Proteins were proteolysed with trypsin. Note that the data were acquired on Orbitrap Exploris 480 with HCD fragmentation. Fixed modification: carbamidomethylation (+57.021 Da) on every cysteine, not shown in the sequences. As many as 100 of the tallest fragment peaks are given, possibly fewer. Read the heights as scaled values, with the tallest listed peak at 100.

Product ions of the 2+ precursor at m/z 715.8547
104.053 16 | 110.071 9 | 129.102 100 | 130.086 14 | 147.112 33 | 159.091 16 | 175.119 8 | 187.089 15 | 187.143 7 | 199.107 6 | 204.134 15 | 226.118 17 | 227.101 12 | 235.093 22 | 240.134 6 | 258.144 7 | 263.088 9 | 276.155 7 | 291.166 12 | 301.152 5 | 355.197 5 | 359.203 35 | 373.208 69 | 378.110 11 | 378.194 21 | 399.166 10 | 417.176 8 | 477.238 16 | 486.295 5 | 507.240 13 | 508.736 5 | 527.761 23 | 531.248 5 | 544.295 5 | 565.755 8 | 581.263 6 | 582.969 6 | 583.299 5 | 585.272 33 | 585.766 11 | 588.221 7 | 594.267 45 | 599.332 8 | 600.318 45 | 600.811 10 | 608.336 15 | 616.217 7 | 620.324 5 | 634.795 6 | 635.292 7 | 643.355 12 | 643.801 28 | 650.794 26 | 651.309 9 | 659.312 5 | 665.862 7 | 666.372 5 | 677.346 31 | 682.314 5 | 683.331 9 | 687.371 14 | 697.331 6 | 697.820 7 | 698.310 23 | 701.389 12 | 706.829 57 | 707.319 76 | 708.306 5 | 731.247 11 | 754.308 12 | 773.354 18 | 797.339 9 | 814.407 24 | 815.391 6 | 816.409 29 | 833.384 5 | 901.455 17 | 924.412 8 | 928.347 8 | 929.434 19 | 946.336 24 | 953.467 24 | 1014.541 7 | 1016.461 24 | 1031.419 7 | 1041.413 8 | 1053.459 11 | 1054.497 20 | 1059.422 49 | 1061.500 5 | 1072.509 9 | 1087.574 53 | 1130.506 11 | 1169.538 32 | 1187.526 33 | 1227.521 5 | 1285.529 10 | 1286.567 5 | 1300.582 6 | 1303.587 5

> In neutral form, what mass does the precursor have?
1429.695 Da, which is the difference m/z − 1.00728 multiplied by 2.

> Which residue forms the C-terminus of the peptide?
Arginine [R].

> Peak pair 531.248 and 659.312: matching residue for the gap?
Subtraction gives 128.064, which matches the residue mass of glutamine (Q) (128.059).

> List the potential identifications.
* ETWLKNQGDPSR (confidence 0.99)

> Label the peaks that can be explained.
- imm(W), 159.091
- y1, 175.119
- y3, 359.203
- b6-17^2, 378.194
- b3-18, 399.166
- b3, 417.176
- y5, 531.248
- y10^2, 600.811
- y6, 659.312
- y7, 773.354
- y8, 901.455
- y9, 1014.541
- b9-18, 1054.497
- b9, 1072.509
Probably mixed in: MMDTHDTNLPEK (2+), giving y1 147.112, b2 263.088, y2 276.155, y3 373.208, y4 486.295, b5 616.217, b6 731.247, y7 816.409, b8 946.336, y8 953.467, b9 1059.422, y10 1169.538, y11 1300.582